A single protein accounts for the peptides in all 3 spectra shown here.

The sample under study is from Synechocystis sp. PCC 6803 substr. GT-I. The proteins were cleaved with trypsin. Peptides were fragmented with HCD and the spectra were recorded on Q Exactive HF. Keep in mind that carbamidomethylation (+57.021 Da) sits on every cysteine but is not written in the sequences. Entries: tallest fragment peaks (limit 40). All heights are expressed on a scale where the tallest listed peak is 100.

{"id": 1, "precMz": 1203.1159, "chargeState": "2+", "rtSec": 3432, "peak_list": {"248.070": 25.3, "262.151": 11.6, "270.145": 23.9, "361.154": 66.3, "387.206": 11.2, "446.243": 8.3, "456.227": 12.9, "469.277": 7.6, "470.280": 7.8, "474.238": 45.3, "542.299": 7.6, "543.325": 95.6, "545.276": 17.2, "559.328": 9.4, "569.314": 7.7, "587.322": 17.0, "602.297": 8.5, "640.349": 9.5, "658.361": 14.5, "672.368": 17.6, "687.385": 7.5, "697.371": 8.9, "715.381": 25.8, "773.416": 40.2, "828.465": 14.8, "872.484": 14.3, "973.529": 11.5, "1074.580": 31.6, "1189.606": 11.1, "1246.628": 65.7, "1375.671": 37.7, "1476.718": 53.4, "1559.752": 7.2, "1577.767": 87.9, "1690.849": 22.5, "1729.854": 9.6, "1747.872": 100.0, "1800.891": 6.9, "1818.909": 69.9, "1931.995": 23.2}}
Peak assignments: 262.151 -> y2 +SR | 543.325 -> y5 +PAL | 672.368 -> y6 +E | 773.416 -> y7 +T | 872.484 -> y8 +V | 973.529 -> y9 +T | 1074.580 -> y10 +T | 1189.606 -> y11 +D | 1246.628 -> y12 +G | 1375.671 -> y13 +E | 1476.718 -> y14 +T | 1577.767 -> y15 +T | 1690.849 -> y16 +L | 1747.872 -> y17 +G | 1818.909 -> y18 +A | 1931.995 -> y19 +L | 248.070 -> b2 +SC | 361.154 -> b3 +L | 474.238 -> b4 +L | 587.322 -> b5 +L | 658.361 -> b6 +A | 715.381 -> b7 +G | 828.465 -> b8 +L | 1559.752 -> y15-H2O | 1729.854 -> y17-H2O | 1800.891 -> y18-H2O | 456.227 -> b4-H2O | 569.314 -> b5-H2O | 640.349 -> b6-H2O | 697.371 -> b7-H2O | 446.243 -> a4 | 559.328 -> a5 | 687.385 -> a7 | 387.206 -> CLL internal
Best candidate: SCLLLAGLTTEGDTTVTEPALSR (99%)

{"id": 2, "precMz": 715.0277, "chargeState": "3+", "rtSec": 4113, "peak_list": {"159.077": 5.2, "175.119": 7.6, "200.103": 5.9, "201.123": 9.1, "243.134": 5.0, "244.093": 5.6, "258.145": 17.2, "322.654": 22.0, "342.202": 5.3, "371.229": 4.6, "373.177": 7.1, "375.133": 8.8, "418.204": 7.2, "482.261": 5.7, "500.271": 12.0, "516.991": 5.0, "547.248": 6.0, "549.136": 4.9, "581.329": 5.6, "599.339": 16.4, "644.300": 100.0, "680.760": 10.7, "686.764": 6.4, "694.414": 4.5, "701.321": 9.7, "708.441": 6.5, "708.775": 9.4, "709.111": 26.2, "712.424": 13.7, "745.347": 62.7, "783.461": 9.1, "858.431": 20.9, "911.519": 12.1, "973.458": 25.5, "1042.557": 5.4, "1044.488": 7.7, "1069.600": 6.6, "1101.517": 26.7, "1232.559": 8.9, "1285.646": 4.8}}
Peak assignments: 175.119 -> y1 +R | 418.204 -> y3 +NE | 547.248 -> y4 +E | 644.300 -> y5 +P | 322.654 -> y5^2+ | 745.347 -> y6 +T | 373.177 -> y6^2+ | 858.431 -> y7 +I | 973.458 -> y8 +D | 1044.488 -> y9 +A | 1101.517 -> y10 +G | 1232.559 -> y11 +M | 159.077 -> b2 +TG | 258.145 -> b3 +V | 371.229 -> b4 +L | 500.271 -> b5 +E | 599.339 -> b6 +V | 712.424 -> b7 +L | 783.461 -> b8 +A | 911.519 -> b9 +Q | 1042.557 -> b10 +M | 1285.646 -> b13 +GAD | 482.261 -> b5-H2O | 581.329 -> b6-H2O | 694.414 -> b7-H2O | 200.103 -> AQ internal | 243.134 -> LE internal | 244.093 -> EN internal | 342.202 -> VLE internal | 375.133 -> MGAD internal
Best candidate: TGVLEVLAQMGADITPENER (99%)

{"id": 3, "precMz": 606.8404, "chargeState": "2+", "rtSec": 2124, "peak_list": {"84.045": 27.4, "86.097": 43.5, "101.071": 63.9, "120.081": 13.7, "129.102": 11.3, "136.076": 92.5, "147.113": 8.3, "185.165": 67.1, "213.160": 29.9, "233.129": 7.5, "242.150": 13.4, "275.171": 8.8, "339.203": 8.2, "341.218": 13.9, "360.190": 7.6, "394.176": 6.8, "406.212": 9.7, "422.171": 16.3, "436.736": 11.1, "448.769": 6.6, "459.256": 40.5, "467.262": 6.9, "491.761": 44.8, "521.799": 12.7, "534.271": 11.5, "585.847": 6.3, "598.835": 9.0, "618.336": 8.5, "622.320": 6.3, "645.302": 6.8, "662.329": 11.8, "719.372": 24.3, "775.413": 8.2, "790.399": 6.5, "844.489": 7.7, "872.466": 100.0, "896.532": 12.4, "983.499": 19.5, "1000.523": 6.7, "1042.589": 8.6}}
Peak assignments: 147.113 -> y1 +K | 275.171 -> y3 +GA | 406.212 -> y4 +M | 534.271 -> y5 +Q | 662.329 -> y6 +Q | 775.413 -> y7 +L | 872.466 -> y8 +P | 436.736 -> y8^2+ | 1000.523 -> y9 +Q | 213.160 -> b2 +VI | 341.218 -> b3 +Q | 129.102 -> y1-H2O | 645.302 -> y6-NH3 | 983.499 -> y9-NH3 | 185.165 -> a2 | 242.150 -> IQ internal | 339.203 -> IQP internal | 467.262 -> QPLQ internal | 84.045 -> imm. Q-NH3 | 86.097 -> imm. L/I | 101.071 -> imm. Q
Best candidate: VIQPLQQMGAK (99%)

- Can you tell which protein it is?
  3-phosphoshikimate 1-carboxyvinyltransferase (aroA, Q59975).

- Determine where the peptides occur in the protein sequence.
  VIQPLQQMGAK (143-153), SCLLLAGLTTEGDTTVTEPALSR (188-210), TGVLEVLAQMGADITPENER (282-301).

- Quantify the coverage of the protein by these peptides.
  54 of 447 residues covered (12%).